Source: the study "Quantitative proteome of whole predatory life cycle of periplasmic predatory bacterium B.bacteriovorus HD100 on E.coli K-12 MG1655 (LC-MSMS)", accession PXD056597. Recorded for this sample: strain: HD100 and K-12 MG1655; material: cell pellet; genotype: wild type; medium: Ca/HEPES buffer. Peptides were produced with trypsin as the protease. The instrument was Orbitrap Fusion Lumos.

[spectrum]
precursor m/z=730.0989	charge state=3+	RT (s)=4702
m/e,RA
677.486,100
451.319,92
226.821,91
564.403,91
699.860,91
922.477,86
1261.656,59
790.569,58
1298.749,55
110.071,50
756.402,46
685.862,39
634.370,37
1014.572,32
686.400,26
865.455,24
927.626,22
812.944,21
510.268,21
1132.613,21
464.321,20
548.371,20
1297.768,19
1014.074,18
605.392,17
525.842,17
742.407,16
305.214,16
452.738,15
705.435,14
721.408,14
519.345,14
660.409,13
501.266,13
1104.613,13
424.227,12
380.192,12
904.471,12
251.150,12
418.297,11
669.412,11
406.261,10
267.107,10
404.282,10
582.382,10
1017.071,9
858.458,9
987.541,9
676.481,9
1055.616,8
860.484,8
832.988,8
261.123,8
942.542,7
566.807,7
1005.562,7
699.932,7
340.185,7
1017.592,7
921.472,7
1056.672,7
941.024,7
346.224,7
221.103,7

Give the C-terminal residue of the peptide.
It is lysine (K).

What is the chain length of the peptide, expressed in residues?
The peptide has 15 residues.

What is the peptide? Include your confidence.
1. (tmtpro)-TLDSGSGPIEHLILK(tmtpro) (0.99)

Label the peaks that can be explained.
110.071 [imm(H)], 251.150 [int HL], 267.107 [int EH], 305.214 [whole tag], 340.185 [int PIE], 380.192 [int IEH], 406.261 [b1], 451.319 [y1], 464.321 [y5++], 519.345 [b2], 564.403 [y2], 634.370 [b3], 677.486 [y3], 699.860 [b11++], 721.408 [b4], 756.402 [b12++], 790.569 [y4], 812.944 [b13++], 860.484 [b14-H2O++], 865.455 [b6], 904.471 [b7-H2O], 922.477 [b7], 927.626 [y5], 1056.672 [y6], 1104.613 [a9], 1132.613 [b9], 1261.656 [b10]

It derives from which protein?
Uncharacterized protein (Bd2039, Q6MLH2), residues 124 to 138.

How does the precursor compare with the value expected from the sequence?
Referenced to the computed m/z of 730.0993, the error is -0.5 ppm.

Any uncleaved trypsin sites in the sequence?
There are none.